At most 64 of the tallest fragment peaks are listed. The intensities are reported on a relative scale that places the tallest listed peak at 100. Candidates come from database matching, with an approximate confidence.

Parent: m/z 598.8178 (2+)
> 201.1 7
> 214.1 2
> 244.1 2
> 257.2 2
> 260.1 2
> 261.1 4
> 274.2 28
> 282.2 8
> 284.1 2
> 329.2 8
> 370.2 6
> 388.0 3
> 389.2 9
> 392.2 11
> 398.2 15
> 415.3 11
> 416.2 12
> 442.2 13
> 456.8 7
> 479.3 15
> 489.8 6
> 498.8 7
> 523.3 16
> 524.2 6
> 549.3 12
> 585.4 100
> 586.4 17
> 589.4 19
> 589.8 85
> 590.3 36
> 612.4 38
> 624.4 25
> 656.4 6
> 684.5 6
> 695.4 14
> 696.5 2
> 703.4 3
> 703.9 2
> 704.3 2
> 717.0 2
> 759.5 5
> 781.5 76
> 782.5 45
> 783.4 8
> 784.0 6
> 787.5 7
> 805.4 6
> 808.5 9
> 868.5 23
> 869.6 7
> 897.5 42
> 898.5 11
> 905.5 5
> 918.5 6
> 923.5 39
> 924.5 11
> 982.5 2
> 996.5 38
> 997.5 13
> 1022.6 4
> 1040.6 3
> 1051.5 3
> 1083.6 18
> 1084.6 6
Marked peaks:
274.2 → y2
389.2 → y3
585.4 → y5
684.5 → y6
781.5 → y7
868.5 → y8
1040.6 → y10
549.3 → y11++
214.1 → b3
329.2 → b4
416.2 → b5
612.4 → b7
808.5 → b9
923.5 → b10
398.2 → b5-H2O
905.5 → b10-H2O
589.8 → p-H2O++
586.4 → y5 isotope
782.5 → y7 isotope
869.6 → y8 isotope
924.5 → b10 isotope
Candidate peptides:
1. VGGDSPVPVDVR, probability 0.99
Modified residues: none; Molecular formula: C51H85N15O18; Monoisotopic mass: 1195.6197 Da; Share of listed intensity explained: 57%; Bonds covered: 9 of 11; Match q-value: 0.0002; Source protein: Transcriptional regulator (BAE27_15010, A0A1E7YIX6); Species: Acidithiobacillus caldus

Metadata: Sample species: Acidithiobacillus caldus. Sample conditions: material: planktonic cells. Protease: trypsin. Mass spectrometer: LTQ Orbitrap Elite. Low-resolution MS/MS; allow 0.5 m/z on fragment masses.